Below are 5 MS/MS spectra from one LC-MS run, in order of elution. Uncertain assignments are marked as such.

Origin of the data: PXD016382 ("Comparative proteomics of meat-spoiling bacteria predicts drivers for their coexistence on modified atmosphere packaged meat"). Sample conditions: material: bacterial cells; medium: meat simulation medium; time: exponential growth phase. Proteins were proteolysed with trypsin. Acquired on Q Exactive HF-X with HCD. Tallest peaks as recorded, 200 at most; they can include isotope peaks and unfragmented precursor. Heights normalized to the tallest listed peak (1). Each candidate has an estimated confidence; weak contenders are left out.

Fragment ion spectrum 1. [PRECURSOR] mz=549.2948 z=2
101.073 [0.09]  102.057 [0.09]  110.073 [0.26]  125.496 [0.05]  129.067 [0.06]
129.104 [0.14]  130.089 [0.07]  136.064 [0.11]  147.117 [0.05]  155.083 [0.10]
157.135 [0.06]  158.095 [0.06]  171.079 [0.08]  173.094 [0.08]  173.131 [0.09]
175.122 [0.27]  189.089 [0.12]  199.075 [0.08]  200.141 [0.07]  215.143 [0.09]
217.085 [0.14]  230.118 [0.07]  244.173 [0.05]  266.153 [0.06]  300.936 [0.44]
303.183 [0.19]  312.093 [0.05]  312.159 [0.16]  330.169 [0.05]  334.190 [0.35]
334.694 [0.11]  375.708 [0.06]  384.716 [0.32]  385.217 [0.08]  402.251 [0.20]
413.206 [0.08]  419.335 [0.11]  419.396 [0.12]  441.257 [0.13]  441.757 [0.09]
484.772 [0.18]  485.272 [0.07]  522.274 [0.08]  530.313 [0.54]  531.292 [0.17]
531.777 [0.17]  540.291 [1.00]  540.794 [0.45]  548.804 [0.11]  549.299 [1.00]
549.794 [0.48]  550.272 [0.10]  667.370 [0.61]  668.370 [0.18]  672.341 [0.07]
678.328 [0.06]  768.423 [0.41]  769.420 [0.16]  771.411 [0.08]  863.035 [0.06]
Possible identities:
1. ESLTHQVQR - 0.99
Explained peaks:
* 101.073 = imm. Q
* 102.057 = a1
* 110.073 = imm. H
* 158.095 = y1-17
* 175.122 = y1
* 189.089 = a2
* 199.075 = b2-18
* 215.143 = internal LT
* 217.085 = b2
* 303.183 = y2
* 312.159 = b3-18
* 330.169 = b3
* 334.190 = y5(2+)
* 334.694 = y5(2+) 13C
* 375.708 = y6-18(2+)
* 384.716 = y6(2+)
* 385.217 = y6(2+) 13C
* 402.251 = y3
* 413.206 = b4-18
* 441.257 = y7(2+)
* 441.757 = y7(2+) 13C
* 484.772 = y8(2+)
* 485.272 = y8(2+) 13C
* 530.313 = y4
* 540.291 = precursor-18(2+)
* 540.794 = precursor-18(2+) 13C
* 549.299 = precursor(2+)
* 667.370 = y5
* 668.370 = y5 13C
* 678.328 = b6-18
* 768.423 = y6
* 769.420 = y6 13C

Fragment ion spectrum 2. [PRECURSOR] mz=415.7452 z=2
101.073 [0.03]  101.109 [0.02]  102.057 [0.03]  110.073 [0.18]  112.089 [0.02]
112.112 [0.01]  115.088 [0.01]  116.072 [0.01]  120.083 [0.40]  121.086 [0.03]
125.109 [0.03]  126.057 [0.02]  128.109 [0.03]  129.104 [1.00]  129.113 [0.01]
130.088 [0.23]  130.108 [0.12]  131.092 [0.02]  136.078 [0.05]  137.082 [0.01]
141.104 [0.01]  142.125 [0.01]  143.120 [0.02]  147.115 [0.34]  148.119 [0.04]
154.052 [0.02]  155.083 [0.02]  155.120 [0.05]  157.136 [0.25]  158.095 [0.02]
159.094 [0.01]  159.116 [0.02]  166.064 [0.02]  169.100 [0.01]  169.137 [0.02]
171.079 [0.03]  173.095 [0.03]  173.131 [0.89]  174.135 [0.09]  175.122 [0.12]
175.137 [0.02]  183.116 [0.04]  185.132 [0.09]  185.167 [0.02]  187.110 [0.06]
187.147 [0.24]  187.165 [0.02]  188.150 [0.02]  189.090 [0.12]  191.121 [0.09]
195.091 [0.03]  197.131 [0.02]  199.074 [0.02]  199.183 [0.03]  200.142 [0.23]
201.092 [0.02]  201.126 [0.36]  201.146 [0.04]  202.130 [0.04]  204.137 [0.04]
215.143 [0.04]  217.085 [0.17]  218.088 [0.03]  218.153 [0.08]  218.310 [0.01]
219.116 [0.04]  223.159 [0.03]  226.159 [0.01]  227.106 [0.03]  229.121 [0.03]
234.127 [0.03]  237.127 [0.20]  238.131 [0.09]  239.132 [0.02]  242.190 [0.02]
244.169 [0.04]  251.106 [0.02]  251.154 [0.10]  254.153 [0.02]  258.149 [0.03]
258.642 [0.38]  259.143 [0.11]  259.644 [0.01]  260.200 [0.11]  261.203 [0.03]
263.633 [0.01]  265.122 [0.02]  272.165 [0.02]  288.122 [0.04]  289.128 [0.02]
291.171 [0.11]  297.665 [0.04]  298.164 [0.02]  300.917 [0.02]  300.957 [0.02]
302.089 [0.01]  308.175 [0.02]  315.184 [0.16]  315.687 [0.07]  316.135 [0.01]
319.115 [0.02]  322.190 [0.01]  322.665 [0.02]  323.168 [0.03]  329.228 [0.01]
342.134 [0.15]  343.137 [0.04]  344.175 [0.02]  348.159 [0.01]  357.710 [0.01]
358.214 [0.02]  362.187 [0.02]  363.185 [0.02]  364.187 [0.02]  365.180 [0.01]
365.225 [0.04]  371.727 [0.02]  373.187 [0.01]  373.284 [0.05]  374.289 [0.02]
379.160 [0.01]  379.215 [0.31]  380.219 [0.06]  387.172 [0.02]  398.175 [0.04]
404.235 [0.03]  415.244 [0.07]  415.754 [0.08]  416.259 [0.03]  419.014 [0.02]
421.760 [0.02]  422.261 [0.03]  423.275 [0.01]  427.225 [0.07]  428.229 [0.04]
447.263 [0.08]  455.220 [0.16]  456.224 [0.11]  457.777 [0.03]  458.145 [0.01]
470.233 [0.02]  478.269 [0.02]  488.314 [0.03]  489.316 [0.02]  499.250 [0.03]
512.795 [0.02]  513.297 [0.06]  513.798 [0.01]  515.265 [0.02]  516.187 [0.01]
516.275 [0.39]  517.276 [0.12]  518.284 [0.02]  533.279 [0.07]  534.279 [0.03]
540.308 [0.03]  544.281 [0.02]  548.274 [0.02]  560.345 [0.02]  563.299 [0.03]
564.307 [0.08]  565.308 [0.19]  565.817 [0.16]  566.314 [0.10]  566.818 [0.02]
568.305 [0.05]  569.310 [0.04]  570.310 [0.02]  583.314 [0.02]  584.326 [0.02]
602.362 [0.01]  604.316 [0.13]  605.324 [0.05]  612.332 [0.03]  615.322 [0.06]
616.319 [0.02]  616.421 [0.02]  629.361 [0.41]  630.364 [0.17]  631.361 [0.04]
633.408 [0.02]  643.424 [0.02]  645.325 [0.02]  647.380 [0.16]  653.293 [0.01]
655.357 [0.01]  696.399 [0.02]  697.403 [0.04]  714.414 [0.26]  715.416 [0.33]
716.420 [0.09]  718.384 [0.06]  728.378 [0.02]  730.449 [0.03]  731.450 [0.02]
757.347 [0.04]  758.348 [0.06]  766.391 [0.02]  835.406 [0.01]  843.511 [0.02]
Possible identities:
1. SILHGFR via the M+1 peak - 0.85
Explained peaks:
* 110.073 = imm. H
* 112.089 = imm. R-17
* 120.083 = imm. F
* 121.086 = imm. F 13C
* 158.095 = y1-17
* 173.131 = a2
* 174.135 = a2 13C
* 175.122 = y1
* 175.137 = a2 13C2
* 183.116 = b2-18
* 201.126 = b2
* 202.130 = b2 13C
* 258.642 = y4(2+)
* 259.143 = y4(2+) 13C
* 259.644 = y4(2+) 13C2
* 308.175 = internal LHG
* 315.184 = y5(2+)
* 315.687 = y5(2+) 13C
* 322.190 = y2
* 362.187 = y3-17
* 371.727 = y6(2+)
* 379.215 = y3
* 380.219 = y3 13C
* 415.244 = precursor(2+)
* 499.250 = y4-17
* 516.275 = y4
* 517.276 = y4 13C
* 518.284 = y4 13C2
* 612.332 = y5-17
* 629.361 = y5
* 630.364 = y5 13C

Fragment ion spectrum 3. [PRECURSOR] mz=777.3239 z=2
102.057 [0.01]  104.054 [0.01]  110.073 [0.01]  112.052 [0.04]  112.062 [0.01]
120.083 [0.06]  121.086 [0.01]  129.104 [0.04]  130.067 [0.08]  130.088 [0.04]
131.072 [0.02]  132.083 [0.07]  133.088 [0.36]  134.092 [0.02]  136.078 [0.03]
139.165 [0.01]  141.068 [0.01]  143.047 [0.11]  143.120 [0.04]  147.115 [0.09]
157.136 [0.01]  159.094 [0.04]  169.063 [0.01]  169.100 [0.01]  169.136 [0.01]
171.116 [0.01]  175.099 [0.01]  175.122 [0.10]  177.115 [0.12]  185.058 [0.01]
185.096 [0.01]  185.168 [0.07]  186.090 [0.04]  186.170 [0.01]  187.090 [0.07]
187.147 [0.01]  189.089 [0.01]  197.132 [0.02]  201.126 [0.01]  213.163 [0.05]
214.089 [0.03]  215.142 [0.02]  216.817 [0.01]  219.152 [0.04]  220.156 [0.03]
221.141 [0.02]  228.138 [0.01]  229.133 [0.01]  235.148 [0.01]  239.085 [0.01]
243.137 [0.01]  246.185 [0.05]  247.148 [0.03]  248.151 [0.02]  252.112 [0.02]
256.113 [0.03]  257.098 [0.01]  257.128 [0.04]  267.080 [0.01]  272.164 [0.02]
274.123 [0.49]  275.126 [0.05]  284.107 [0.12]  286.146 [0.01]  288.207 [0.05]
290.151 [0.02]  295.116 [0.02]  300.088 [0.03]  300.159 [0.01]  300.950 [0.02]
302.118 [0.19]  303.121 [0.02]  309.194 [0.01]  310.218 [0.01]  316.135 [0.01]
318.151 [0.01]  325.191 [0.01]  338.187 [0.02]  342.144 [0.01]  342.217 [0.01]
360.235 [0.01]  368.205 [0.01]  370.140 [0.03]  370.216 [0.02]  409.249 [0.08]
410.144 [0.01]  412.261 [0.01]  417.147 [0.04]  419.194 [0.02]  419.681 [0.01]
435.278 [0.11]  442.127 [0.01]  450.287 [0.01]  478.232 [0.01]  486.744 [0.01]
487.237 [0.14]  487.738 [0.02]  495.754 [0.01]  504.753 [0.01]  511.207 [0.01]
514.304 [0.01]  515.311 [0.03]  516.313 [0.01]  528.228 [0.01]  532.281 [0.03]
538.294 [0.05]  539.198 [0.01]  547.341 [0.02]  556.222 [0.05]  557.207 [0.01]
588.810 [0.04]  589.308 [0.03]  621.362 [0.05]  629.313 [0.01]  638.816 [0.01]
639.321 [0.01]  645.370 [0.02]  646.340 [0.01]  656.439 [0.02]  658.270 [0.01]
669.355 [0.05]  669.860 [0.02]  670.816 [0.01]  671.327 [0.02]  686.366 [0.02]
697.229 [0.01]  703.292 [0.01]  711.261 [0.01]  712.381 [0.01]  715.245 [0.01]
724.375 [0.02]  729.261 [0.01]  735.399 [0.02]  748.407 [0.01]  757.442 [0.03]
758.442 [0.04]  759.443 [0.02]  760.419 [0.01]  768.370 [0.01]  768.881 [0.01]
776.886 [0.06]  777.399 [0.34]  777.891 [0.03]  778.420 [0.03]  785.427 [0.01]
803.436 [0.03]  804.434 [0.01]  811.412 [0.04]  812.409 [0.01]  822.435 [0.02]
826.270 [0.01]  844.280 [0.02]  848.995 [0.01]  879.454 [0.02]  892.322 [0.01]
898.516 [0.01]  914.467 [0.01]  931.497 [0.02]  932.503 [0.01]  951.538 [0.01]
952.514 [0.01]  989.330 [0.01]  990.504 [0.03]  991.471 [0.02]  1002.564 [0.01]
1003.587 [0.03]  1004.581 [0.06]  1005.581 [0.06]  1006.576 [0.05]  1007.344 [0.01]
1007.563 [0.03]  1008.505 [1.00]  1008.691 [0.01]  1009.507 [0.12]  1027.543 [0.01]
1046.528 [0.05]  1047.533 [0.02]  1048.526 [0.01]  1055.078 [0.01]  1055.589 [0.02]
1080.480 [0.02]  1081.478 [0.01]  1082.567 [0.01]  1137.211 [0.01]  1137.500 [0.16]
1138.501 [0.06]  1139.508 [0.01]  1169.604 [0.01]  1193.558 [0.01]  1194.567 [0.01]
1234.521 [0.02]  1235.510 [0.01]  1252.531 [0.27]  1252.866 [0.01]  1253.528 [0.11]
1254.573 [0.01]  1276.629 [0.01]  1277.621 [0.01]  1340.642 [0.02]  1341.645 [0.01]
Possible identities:
1. DWDGN[-17.0265]GDSWEYVK - 0.70
Explained peaks:
* 102.057 = imm. E
* 129.104 = y1-18
* 130.088 = y1-17
* 136.078 = imm. Y
* 147.115 = y1
* 159.094 = imm. W
* 246.185 = y2
* 274.123 = a2
* 275.126 = a2 13C
* 284.107 = b2-18
* 302.118 = b2
* 303.121 = b2 13C
* 409.249 = y3
* 417.147 = b3
* 538.294 = y4
* 724.375 = y5
* 811.412 = y6
* 812.409 = y6 13C
* 1080.480 = y9
* 1081.478 = y9 13C
* 1137.500 = y10
* 1138.501 = y10 13C
* 1139.508 = y10 13C2
* 1234.521 = y11-18
* 1235.510 = y11-17
* 1252.531 = y11
* 1253.528 = y11 13C

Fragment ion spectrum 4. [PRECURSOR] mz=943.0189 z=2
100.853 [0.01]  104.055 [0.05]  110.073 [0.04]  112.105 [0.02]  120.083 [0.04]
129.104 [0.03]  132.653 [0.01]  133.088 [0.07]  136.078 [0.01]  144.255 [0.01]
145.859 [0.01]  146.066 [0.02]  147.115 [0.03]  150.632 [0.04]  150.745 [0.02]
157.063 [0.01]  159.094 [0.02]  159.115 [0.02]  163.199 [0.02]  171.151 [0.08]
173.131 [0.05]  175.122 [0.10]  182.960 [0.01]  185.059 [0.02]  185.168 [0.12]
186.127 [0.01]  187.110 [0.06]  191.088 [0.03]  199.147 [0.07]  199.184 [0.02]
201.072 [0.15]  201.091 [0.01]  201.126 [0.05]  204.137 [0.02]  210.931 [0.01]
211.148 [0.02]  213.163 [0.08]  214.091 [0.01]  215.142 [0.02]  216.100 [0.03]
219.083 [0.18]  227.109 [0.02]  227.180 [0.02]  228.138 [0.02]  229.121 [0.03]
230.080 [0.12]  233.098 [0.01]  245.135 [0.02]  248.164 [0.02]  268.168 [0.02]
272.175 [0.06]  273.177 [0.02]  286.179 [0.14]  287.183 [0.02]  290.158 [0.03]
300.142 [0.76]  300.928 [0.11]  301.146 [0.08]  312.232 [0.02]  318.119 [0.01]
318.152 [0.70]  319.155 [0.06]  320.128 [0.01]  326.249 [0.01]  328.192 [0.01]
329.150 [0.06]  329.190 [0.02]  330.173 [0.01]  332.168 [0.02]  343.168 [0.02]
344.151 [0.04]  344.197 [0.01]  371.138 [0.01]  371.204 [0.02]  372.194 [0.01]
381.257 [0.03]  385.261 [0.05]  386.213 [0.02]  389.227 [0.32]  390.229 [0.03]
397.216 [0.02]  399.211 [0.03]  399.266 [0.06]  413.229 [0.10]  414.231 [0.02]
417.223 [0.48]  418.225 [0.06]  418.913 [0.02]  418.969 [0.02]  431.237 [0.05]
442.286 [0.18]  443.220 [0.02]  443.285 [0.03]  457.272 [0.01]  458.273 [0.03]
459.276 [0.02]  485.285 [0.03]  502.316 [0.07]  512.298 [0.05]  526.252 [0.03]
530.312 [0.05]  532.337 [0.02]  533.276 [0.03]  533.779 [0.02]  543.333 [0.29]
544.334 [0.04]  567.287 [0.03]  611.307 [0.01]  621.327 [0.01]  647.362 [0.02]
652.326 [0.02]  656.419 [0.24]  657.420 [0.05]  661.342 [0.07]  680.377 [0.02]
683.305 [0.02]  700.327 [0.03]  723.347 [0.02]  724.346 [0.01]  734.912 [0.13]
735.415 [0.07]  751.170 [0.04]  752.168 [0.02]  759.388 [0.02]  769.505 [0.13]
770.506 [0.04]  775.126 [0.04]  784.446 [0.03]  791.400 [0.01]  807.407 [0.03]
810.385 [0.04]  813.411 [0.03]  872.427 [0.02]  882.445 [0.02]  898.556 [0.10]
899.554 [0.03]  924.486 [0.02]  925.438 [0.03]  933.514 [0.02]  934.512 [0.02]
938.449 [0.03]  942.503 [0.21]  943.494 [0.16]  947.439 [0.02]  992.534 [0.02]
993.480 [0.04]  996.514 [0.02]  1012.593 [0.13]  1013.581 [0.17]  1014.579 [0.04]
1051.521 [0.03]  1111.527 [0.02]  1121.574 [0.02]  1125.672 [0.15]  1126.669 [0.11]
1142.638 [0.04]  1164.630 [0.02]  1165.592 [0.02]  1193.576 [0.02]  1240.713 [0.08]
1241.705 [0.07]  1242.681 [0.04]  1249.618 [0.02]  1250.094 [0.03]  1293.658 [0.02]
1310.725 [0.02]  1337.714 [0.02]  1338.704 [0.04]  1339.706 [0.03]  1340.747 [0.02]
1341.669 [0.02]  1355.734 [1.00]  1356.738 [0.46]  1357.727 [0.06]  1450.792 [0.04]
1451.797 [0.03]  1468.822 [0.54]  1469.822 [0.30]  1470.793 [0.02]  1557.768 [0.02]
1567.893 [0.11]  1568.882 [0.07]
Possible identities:
1. MSVVIN[+0.9840]DLNEIITGPLR - 0.99
Explained peaks:
* 104.055 = imm. M
* 159.115 = internal SV-28
* 171.151 = internal VV-28
* 175.122 = y1
* 185.168 = internal VI-28
* 187.110 = internal SV
* 191.088 = a2
* 199.147 = internal VV
* 199.184 = internal II-28
* 201.072 = b2-18
* 201.126 = internal IN[+0.9840]-28
* 211.148 = internal PL
* 213.163 = internal VI
* 215.142 = internal IT
* 219.083 = b2
* 227.180 = internal II
* 228.138 = internal LN
* 229.121 = internal IN[+0.9840]
* 268.168 = internal GPL
* 286.179 = internal SVV
* 287.183 = internal SVV 13C
* 290.158 = a3
* 300.142 = b3-18
* 301.146 = b3-18 13C
* 312.232 = internal VVI
* 318.152 = b3
* 319.155 = b3 13C
* 328.192 = internal VIN[+0.9840]
* 343.168 = internal DLN
* 344.151 = internal IN[+0.9840]D
* 385.261 = y3
* 389.227 = a4
* 390.229 = a4 13C
* 399.211 = b4-18
* 399.266 = internal SVVI
* 417.223 = b4
* 418.225 = b4 13C
* 442.286 = y4
* 443.220 = internal VIN[+0.9840]D
* 443.285 = y4 13C
* 457.272 = internal EIIT
* 502.316 = a5
* 512.298 = b5-18
* 530.312 = b5
* 543.333 = y5
* 544.334 = y5 13C
* 656.419 = y6
* 657.420 = y6 13C
* 734.912 = y13(2+)
* 735.415 = y13(2+) 13C
* 769.505 = y7
* 770.506 = y7 13C
* 784.446 = y14(2+)
* 898.556 = y8
* 899.554 = y8 13C
* 1012.593 = y9
* 1125.672 = y10
* 1126.669 = y10 13C
* 1240.713 = y11
* 1337.714 = y12-18
* 1338.704 = y12-17
* 1339.706 = y12-17 13C
* 1355.734 = y12
* 1356.738 = y12 13C
* 1468.822 = y13
* 1469.822 = y13 13C
* 1567.893 = y14

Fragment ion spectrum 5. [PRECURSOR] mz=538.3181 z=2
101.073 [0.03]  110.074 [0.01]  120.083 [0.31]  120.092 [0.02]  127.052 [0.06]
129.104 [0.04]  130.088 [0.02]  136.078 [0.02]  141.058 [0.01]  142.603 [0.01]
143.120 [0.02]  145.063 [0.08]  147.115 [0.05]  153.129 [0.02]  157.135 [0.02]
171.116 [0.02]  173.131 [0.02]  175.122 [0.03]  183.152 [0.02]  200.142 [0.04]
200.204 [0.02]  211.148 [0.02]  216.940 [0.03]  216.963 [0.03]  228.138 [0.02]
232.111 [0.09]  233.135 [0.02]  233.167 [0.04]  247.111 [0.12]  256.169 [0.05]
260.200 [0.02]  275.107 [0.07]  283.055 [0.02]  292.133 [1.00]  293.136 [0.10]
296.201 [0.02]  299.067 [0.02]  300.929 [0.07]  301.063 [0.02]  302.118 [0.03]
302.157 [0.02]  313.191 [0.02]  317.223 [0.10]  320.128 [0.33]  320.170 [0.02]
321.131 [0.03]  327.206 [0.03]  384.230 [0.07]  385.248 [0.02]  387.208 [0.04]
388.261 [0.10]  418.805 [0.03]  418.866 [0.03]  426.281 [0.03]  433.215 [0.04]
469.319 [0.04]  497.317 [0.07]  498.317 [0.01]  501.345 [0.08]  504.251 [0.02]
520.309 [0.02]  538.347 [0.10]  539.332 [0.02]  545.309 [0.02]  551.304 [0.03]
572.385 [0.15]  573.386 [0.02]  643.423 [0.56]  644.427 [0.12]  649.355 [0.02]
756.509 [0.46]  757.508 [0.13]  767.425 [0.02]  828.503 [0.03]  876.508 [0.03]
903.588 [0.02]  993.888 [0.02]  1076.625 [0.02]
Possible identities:
1. [+57.0215]-DFIAALAGLK - 0.65
2. D[+57.0215]FIAALAGLK - 0.10
The site of the modification is ambiguous.
Explained peaks for the first candidate:
* 120.083 = imm. F
* 129.104 = y1-18
* 130.088 = y1-17
* 143.120 = internal GL-28
* 145.063 = a1
* 147.115 = y1
* 171.116 = internal GL
* 256.169 = internal IAA
* 260.200 = y2
* 292.133 = a2
* 293.136 = a2 13C
* 302.118 = b2-18
* 313.191 = internal ALAG
* 317.223 = y3
* 320.128 = b2
* 321.131 = b2 13C
* 327.206 = internal AALA
* 388.261 = y4
* 433.215 = b3
* 501.345 = y5
* 504.251 = b4
* 572.385 = y6
* 573.386 = y6 13C
* 643.423 = y7
* 644.427 = y7 13C
* 756.509 = y8
* 757.508 = y8 13C